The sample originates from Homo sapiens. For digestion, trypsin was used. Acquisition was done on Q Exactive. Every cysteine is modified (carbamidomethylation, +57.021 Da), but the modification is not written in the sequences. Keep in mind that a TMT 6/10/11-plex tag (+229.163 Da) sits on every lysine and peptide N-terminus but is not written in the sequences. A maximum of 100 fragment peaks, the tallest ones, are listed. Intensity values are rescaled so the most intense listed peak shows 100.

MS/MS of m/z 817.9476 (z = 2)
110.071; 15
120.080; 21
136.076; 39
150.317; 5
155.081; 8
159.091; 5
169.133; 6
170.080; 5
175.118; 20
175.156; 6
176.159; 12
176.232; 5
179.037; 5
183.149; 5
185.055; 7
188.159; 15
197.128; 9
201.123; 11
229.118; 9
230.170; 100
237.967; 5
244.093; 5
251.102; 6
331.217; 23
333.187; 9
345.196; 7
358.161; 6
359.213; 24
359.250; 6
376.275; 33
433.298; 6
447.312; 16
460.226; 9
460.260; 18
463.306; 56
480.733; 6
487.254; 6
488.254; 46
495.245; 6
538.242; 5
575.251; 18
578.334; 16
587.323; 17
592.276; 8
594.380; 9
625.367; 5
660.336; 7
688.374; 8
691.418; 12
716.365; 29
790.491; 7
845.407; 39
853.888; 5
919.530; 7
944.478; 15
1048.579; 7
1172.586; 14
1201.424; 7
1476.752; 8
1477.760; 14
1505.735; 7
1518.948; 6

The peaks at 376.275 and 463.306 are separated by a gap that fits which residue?
The residue matching the gap of 87.031 is serine (S), residue mass 87.032.

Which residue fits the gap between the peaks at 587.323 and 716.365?
Observed difference: 129.042. Matching residue: glutamate (E). Residue mass: 129.043.

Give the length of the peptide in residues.
It contains 10 residues.

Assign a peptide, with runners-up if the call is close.
1) EEVEEVLDSK [0.99]

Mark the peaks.
int(EV-CO) 201.123, int(EV) 229.118, intact tag 230.170, a1 331.217, int(EVE) 358.161, b1 359.213, y1-NH3 359.250, y1 376.275, y2 463.306, b2 488.254, y3 578.334, b3 587.323, a4 688.374, y4 691.418, b4 716.365, y5 790.491, b5 845.407, y6 919.530, b6 944.478, y7 1048.579, b8 1172.586